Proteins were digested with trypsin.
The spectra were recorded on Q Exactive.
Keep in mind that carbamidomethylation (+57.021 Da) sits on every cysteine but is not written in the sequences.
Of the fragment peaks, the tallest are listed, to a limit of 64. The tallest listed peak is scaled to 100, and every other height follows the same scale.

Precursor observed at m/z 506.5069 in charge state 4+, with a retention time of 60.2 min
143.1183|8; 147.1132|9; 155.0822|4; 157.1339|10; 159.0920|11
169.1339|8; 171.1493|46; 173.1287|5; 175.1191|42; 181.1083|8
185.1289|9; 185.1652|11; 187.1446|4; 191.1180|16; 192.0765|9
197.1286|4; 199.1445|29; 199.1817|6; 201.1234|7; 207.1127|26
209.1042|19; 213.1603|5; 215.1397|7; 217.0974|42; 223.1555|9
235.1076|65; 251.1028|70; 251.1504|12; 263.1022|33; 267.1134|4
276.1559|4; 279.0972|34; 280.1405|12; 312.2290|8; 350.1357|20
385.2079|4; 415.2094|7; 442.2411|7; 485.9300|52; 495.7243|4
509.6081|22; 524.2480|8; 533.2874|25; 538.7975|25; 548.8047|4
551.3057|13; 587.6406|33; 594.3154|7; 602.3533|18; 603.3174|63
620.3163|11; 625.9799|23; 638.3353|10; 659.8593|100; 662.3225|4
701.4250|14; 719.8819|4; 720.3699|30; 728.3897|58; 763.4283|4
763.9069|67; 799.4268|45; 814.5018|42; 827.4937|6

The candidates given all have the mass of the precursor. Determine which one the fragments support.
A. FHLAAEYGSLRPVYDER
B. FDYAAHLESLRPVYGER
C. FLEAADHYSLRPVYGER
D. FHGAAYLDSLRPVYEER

Answer: B

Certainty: firm, 99%
Annotated peaks: 169.1339 internal PV-CO, 173.1287 internal SL-CO, 175.1191 y1, 181.1083 internal AH-CO, 197.1286 internal PV, 201.1234 internal SL, 209.1042 internal AH, 223.1555 internal HL-CO, 235.1076 a2, 251.1028 internal DY-CO, 251.1504 internal HL, 263.1022 b2, 279.0972 internal DY, 280.1405 internal AAH, 350.1357 internal DYA, 485.9300 y12 3+, 509.6081 y13 3+, 524.2480 y4, 533.2874 y14 3+, 538.7975 y9 2+, 587.6406 y15 3+, 594.3154 y10-H2O 2+, 603.3174 y10 2+, 625.9799 y16 3+, 659.8593 y11 2+, 719.8819 y12-NH3 2+, 720.3699 y6, 728.3897 y12 2+, 763.9069 y13 2+, 799.4268 y14 2+
Looks chimeric with: VVLVGDLVAK, charge 2, m/z 506.83; its peaks: 147.1132 y1, 199.1445 b2, 312.2290 b3, 602.3533 y6, 701.4250 y7, 814.5018 y8